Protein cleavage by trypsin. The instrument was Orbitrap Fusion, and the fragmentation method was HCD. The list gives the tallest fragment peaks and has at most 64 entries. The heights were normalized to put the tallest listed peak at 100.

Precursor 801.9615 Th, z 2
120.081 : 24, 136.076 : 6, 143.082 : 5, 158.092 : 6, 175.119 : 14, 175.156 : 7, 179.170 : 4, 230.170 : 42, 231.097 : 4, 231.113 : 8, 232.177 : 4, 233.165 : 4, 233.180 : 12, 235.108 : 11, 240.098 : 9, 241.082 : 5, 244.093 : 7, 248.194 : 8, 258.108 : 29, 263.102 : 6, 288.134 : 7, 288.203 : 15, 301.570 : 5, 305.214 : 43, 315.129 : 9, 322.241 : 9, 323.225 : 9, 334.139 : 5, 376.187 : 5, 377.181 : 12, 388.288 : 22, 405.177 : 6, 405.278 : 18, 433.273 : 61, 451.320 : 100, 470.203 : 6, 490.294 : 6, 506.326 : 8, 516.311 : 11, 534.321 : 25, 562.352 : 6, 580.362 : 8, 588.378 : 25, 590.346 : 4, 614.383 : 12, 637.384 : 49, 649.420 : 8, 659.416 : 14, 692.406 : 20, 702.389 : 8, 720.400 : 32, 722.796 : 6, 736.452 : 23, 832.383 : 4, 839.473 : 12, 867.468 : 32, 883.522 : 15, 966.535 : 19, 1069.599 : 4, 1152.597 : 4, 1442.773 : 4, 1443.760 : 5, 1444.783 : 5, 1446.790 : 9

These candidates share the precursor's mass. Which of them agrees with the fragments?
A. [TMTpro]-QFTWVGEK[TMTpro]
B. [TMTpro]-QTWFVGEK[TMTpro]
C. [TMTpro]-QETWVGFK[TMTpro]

Candidate B. Tally of matched b and y ions: 8 for A, 12 for B and 3 for C.

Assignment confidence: firm
Matched peaks:
immonium F: 120.081
internal-TW: 288.134
intact tag: 305.214
a1: 405.278
b1: 433.273
y1: 451.320
a2: 506.326
b2-H2O: 516.311
b2: 534.321
y2-H2O: 562.352
y2: 580.362
y3: 637.384
a3: 692.406
b3-H2O: 702.389
b3: 720.400
y4: 736.452
a4: 839.473
b4: 867.468
y5: 883.522
b5: 966.535
y6: 1069.599
b7: 1152.597